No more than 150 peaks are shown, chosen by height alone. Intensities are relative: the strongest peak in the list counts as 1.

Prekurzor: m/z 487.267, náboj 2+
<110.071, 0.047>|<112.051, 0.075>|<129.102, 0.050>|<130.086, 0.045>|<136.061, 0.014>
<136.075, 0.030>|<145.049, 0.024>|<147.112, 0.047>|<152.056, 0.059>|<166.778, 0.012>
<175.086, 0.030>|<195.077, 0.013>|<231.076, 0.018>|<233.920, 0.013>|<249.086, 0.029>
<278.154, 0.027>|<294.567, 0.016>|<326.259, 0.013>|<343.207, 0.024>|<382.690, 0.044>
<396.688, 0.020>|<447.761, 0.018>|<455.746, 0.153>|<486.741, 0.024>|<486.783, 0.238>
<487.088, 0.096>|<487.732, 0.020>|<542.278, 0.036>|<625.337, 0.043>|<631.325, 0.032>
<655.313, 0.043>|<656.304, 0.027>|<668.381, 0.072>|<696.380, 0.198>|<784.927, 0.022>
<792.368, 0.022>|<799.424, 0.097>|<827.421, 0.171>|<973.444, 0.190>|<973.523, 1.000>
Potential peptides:
- SVRPGGAAMK (90%)
Modifications: none; Calculated monoisotopic mass: 972.5175 Da; Measured neutral mass: 972.519 Da
What each peak is: 129.102 y1-H2O, 130.086 y1-NH3, 147.112 y1, 278.154 y2, 343.207 b3, 625.337 b7, 631.325 y7, 668.381 a8, 696.380 b8, 799.424 a9, 827.421 b9, 973.523 p

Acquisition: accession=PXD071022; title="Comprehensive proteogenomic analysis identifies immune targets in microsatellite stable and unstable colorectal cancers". Sample origin: Homo sapiens. Recorded for this sample: material: primary tumor tissue (sigmoid colon); clinical group: colon adenocarcinoma; extract: HLA class I peptides (W6/32 immunoprecipitation). Take into account that no protease digestion was applied to these peptides. What were the spectra measured on? Orbitrap Ascend.